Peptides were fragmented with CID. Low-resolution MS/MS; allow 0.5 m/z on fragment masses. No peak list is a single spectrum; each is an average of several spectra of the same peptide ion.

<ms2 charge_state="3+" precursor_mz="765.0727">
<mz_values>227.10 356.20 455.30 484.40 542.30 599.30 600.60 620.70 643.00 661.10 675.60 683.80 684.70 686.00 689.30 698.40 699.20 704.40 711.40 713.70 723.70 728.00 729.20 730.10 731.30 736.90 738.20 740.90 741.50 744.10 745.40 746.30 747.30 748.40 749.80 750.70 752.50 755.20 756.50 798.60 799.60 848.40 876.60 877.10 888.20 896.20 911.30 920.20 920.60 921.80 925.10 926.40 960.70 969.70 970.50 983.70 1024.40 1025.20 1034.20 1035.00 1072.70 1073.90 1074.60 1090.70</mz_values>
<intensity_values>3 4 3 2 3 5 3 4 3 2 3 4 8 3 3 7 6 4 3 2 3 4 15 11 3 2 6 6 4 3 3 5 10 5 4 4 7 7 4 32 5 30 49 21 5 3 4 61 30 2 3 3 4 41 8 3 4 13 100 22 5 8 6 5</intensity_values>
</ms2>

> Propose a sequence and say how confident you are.
* ILEVSGVDLQNASHAEAVEAIK | 99%

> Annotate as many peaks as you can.
227.10 [b2]; 356.20 [b3]; 455.30 [b4]; 599.30 [b6]; 684.70 [y13^2]; 698.40 [b7]; 740.90 [y14^2]; 798.60 [y15^2]; 848.40 [y16^2]; 876.60 [y17^2]; 920.20 [y18^2]; 926.40 [b9]; 969.70 [y19^2]; 1025.20 [y20-H2O^2]; 1034.20 [y20^2]; 1073.90 [b21^2]; 1090.70 [y21^2]

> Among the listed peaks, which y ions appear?
y13, y14, y15, y16, y17, y18, y19, y20 and y21.

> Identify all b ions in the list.
b2, b3, b4, b6, b7, b9 and b21.

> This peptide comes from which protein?
InaD-like protein (Patj, F1MAD2), residues 1133 to 1154.